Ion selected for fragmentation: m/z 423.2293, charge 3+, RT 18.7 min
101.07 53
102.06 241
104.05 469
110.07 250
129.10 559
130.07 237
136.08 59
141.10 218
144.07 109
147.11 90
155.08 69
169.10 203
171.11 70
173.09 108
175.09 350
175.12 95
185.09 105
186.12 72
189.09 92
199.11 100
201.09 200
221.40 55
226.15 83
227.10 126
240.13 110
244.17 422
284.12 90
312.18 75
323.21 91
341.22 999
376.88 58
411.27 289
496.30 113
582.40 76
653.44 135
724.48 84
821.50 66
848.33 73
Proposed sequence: MAEDPAALKPPK
ID confidence: firm
Elemental formula: C56H94N14O17S | Monoisotopic mass: 1266.6642 Da | Backbone bonds with an ion: 7 of 11 | Protein's organism: Homo sapiens | Neutral mass: 1266.666 Da
Fragment assignments: 102.06 [immonium E], 104.05 [immonium M], 129.10 [y1-H2O], 141.10 [internal PA-CO], 147.11 [y1], 169.10 [internal PA], 171.11 [y3++], 173.09 [internal AE-CO], 175.09 [a2], 201.09 [internal AE], 226.15 [y2-H2O], 240.13 [internal PAA], 244.17 [y2], 284.12 [internal DPA], 323.21 [y3-H2O], 341.22 [y3], 411.27 [y8++], 582.40 [y5], 653.44 [y6], 724.48 [y7]

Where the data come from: Species sampled: Homo sapiens. Conditions of this sample: strain: HCT116; material: cultured cells; extract: cytoplasmic fraction; treatment: untreated; method: shotgun LC-MS/MS, Q Exactive. The sample was digested using trypsin. Fragmentation method: HCD.